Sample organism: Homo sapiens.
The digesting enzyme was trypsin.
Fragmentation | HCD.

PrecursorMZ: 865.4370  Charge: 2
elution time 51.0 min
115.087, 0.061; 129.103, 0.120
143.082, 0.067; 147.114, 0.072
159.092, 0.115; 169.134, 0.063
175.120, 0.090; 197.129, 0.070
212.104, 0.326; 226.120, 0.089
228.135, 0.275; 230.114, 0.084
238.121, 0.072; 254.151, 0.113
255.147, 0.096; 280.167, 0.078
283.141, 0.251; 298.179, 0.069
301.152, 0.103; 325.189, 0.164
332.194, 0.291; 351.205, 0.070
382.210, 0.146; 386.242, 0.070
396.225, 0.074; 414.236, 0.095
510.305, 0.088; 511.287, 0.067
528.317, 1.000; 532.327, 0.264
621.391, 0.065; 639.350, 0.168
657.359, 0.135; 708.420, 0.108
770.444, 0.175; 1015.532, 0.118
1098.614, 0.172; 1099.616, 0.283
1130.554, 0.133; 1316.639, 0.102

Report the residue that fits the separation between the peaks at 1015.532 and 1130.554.
The spacing of 115.022 matches asparagine (N) with deamidation, whose residue mass is 115.027.

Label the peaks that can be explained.
y(1) +K 147.11, y(3) +GQ 332.19, y(5) +PV 528.32, y(6) +E 657.36, y(7) +L 770.44, y(9) +NM 1015.53, y(10) +N(+0.98) 1130.55, y(11) +W 1316.64, b(2) +AA 143.08, b(3) +S 230.11, b(4) +A 301.15, b(5) +L 414.24, y(1)-H2O 129.10, y(5)-NH3 511.29, y(6)-H2O 639.35, b(3)-H2O 212.10, b(4)-H2O 283.14, b(5)-H2O 396.23, a(2) 115.09, a(5) 386.24, internal PV-CO 169.13, internal PV 197.13, internal PVG 254.15, internal PVGQ 382.21, Imm-W 159.09

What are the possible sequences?
AASALWN(+0.98)NMLEPVGQK
Probability: 95%
Runners-up: none found

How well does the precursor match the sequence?
Referenced to the computed m/z of 865.4325, the error is +5.2 ppm.